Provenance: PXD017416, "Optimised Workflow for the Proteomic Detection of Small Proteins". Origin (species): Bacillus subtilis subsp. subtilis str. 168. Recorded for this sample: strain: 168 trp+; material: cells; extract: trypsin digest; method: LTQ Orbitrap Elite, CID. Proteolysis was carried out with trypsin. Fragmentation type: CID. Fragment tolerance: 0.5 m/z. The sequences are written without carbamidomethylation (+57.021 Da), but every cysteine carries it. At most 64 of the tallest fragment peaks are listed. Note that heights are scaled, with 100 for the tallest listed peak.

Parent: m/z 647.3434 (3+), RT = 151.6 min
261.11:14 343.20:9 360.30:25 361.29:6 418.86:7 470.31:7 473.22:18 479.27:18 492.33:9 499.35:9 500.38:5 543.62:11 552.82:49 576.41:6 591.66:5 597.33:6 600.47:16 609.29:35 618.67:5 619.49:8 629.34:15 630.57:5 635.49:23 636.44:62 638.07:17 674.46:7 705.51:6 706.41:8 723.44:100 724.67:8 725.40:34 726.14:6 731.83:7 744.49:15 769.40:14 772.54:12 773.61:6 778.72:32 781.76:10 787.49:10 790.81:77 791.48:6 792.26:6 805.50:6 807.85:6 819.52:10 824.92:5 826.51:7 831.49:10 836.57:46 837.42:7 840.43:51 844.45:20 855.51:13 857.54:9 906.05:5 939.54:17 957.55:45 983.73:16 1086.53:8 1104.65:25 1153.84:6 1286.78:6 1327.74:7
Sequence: QMTPDTIGLFISYLVNK
Estimated confidence: 0.99
Mods: none
Calculated monoisotopic mass: 1939.0125 Da
Precursor mass error: -2.1 ppm
Bonds covered: 9 of 16
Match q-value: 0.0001
From protein: Uncharacterized protein YtxK (ytxK, P37876)
Taxon: Bacillus subtilis
Labelled peaks: y2 (261.11); b3-H2O (343.20); y3 (360.30); y7²⁺ (418.86); b9-H2O²⁺ (470.31); b9²⁺ (479.27); y8²⁺ (492.33); b10²⁺ (552.82); b11-H2O²⁺ (600.47); b11²⁺ (609.29); y5-NH3 (619.49); y5 (636.44); b6 (674.46); y6-H2O (705.51); y6-NH3 (706.41); y6 (723.44); b13-H2O²⁺ (725.40); b7-H2O (769.40); b7 (787.49); y14²⁺ or b14²⁺ (790.81); y7-NH3 (819.52); b8-H2O (826.51); b15-H2O²⁺ (831.49); y7 (836.57); y7+i (837.42); b15²⁺ (840.43); b8 (844.45); b9-H2O (939.54); b9 (957.55); y8 (983.73); b10-H2O (1086.53); b10 (1104.65); y10 (1153.84); b12-H2O (1286.78)